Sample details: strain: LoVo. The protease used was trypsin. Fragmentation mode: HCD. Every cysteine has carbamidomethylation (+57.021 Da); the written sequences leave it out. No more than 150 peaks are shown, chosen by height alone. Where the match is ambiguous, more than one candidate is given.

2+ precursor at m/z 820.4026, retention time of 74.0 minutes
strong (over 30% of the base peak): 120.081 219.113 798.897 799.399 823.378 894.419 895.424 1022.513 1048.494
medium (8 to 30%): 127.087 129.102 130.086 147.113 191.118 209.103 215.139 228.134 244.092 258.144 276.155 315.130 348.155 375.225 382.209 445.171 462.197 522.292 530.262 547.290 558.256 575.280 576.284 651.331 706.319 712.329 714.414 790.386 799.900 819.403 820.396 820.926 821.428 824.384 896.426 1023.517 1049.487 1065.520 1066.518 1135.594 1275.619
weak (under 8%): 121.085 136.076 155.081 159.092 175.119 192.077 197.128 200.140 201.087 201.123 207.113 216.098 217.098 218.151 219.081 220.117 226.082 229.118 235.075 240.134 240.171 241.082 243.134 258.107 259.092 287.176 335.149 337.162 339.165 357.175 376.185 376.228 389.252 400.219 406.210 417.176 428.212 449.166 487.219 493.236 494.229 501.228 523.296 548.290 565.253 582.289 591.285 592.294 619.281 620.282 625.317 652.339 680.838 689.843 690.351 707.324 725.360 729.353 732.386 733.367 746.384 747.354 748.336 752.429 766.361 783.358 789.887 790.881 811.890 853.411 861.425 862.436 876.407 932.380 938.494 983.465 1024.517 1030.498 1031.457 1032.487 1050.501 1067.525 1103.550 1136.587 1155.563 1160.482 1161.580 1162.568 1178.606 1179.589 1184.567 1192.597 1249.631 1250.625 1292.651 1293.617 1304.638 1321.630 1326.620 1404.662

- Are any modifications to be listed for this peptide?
  Yes. Present: carbamylation on K6.

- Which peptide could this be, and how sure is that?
  * FAENLK(carb)AGDEFVEK 99%

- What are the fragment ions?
  120.081 immonium F, 121.085 immonium F iso1, 129.102 y1-H2O, 130.086 y1-NH3, 147.113 y1, 191.118 a2, 200.140 internal NL-CO, 201.087 internal AE, 201.123 internal VE-CO, 216.098 internal EN-CO, 219.113 b2, 220.117 b2 iso1, 226.082 internal EN-H2O, 228.134 internal NL, 229.118 internal VE, 244.092 internal EN, 258.144 y2-H2O, 276.155 y2, 315.130 internal AEN, 339.165 internal ENL-H2O, 348.155 b3, 357.175 internal ENL, 375.225 y3, 376.185 internal EFV, 376.228 y3 iso1, 428.212 internal AENL, 445.171 b4-NH3, 449.166 internal GDEF, 462.197 b4, 522.292 y4, 523.296 y4 iso1, 547.290 a5, 548.290 a5 iso1, 558.256 b5-NH3, 575.280 b5, 576.284 b5 iso1, 651.331 y5, 652.339 y5 iso1, 729.353 b6-NH3, 746.384 b6, 747.354 b13 2+, 766.361 y6, 811.890 p-NH3 2+, 820.396 p 2+, 823.378 y7, 824.384 y7 iso1, 876.407 y8-H2O, 894.419 y8, 895.424 y8 iso1, 896.426 y8 iso2, 1048.494 y9-NH3, 1065.520 y9, 1066.518 y9 iso1, 1067.525 y9 iso2, 1161.580 y10-NH3, 1178.606 y10, 1275.619 y11-NH3, 1292.651 y11, 1404.662 y12-NH3